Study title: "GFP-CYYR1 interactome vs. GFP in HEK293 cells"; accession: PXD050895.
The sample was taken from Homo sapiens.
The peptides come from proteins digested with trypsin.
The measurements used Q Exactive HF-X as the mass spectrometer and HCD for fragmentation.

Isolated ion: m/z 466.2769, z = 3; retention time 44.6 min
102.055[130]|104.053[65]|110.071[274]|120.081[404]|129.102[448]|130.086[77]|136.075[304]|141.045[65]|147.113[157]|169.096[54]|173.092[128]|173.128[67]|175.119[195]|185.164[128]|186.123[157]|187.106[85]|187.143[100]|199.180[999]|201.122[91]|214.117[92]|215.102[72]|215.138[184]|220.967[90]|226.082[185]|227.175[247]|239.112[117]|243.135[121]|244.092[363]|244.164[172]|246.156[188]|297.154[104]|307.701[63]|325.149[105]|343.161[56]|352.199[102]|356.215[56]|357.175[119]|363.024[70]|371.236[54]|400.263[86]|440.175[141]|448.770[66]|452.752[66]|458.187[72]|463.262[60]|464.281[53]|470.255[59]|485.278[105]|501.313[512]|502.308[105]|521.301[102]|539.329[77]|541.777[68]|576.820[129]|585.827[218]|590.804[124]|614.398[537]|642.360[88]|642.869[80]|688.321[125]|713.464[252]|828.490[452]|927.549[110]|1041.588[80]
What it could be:
* IIENVDVITRPK | very high, 99%
Modifications: none | Chemical formula: C62H109N17O19 | Monoisotopic mass: 1395.8086 Da | Precursor error: +0.2 ppm | Share of listed intensity explained: 66% | Cleavages seen: 11 of 11 | Protein match: Actin-related protein 8 (ACTR8, Q9H981) | Observed mass: 1395.809 Da | Stretches of unproven order: none
Fragment ions:
ion	m/z
a2	199.180
y5	614.398
y4	501.313
y7	828.490
y1-H2O	129.102
EN internal	244.092
y6	713.464
b2	227.175
y10 2+	585.827
EN-H2O internal	226.082
IT internal	215.138
y2	244.164
y1	147.113
NV-CO internal	186.123
imm(E)	102.055
y10-H2O 2+	576.820
IE internal	243.135
IEN internal	357.175
y8	927.549
ENV-H2O internal	325.149
y9 2+	521.301
IT-CO internal	187.143
NV internal	214.117
y11 2+	642.360
y3	400.263
VD-CO internal	187.106
y9	1041.588
y1-NH3	130.086
VD internal	215.102
ENVD internal	458.187
y5 2+	307.701
b4	470.255
ENV internal	343.161
b3	356.215
ITR internal	371.236
y8 2+	464.281